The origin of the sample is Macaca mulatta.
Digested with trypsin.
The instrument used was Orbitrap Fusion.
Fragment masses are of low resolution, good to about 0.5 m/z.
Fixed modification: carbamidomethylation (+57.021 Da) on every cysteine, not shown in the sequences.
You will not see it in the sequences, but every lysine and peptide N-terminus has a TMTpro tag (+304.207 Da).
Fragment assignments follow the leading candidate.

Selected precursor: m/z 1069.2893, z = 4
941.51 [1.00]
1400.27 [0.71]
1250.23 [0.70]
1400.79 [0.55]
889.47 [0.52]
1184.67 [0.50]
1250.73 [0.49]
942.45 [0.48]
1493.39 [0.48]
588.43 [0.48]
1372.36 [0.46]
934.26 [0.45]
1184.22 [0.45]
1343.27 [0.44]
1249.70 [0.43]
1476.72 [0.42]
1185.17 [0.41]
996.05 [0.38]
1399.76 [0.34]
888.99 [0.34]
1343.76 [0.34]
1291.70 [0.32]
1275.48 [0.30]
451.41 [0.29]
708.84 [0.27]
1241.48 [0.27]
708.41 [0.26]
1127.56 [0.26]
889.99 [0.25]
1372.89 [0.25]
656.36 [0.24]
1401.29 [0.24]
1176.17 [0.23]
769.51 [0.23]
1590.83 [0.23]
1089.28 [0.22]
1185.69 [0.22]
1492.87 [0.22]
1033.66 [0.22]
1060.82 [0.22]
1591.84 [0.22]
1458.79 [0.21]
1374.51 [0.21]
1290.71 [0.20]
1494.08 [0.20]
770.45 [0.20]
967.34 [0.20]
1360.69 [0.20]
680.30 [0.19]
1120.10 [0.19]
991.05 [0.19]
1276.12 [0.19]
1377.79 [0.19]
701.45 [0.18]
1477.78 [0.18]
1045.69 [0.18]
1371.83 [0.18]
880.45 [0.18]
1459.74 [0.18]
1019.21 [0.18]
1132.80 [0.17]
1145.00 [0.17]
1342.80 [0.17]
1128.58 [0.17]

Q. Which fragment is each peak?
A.
y1 451.41
y2 588.43
b3 656.36
y3 701.45
b4 769.51
b6 941.51
b6 iso1 942.45
b14 2+ 1019.21
b16 2+ or y14 2+ 1120.10
b7 1127.56
b7 iso1 1128.58
y15 2+ 1184.22
y16 2+ 1249.70
b27 3+ 1275.48
b8 1290.71
b19 2+ 1291.70
y17 2+ 1342.80
b9 1377.79
y18 2+ 1399.76
b10-H2O 1458.79
b10-H2O iso1 1459.74
b10 1476.72
b10 iso1 1477.78
y20 2+ 1492.87
b11 1590.83
b11 iso1 1591.84

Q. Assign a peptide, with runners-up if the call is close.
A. STYLGDWYSVNWMEDSDVEDLTKETLHK (confidence 99%)

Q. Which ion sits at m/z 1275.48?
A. m/z 1275.48 corresponds to b27 3+, i.e. the first 27 residues (STYLGDWYSVNWMEDSDVEDLTKETLH), charge 3+.

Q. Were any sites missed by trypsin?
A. The missed-cleavage count is 1, with no cut after K23.